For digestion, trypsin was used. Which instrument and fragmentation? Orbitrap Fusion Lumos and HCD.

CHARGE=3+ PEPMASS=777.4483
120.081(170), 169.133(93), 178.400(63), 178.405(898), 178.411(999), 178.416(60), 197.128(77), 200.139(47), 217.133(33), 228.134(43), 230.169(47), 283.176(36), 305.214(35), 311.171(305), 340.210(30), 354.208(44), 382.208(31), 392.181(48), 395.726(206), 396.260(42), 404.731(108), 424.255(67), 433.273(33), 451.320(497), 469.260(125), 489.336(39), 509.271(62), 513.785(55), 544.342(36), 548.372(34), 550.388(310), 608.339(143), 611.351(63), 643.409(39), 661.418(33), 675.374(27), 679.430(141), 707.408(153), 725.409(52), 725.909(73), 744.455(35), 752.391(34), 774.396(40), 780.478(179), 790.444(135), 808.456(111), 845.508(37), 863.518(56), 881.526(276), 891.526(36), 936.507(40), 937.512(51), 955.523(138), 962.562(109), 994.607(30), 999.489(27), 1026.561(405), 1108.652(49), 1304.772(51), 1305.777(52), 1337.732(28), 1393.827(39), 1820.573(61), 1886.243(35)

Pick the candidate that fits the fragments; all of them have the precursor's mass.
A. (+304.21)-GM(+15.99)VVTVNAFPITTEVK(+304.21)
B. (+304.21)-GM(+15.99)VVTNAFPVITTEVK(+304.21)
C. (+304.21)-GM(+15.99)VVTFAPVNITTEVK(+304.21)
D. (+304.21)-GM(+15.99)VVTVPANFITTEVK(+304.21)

Choice C, (+304.21)-GM(+15.99)VVTFAPVNITTEVK(+304.21).

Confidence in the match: 0.99
Labelled peaks: 451.320: y1, 1026.561: b7, 550.388: y2, 311.171: int(PVN), 881.526: y5, 780.478: y4, 120.081: imm(F), 707.408: b4, 608.339: b3, 679.430: y3, 955.523: b6, 790.444: b5-18, 808.456: b5, 962.562: b7-64, 169.133: int(PV-28), 197.128: int(PV), 424.255: int(PVNI), 509.271: b2, 863.518: y5-18, 1305.777: y9+i, 937.512: b6-18, 1304.772: y9, 1108.652: y7, 200.139: int(NI-28), 228.134: int(NI), 643.409: b4-64, 891.526: b6-64, 544.342: b3-64, 305.214: whole tag, 744.455: b5-64, 661.418: y3-18, 382.208: int(APVN), 994.607: y6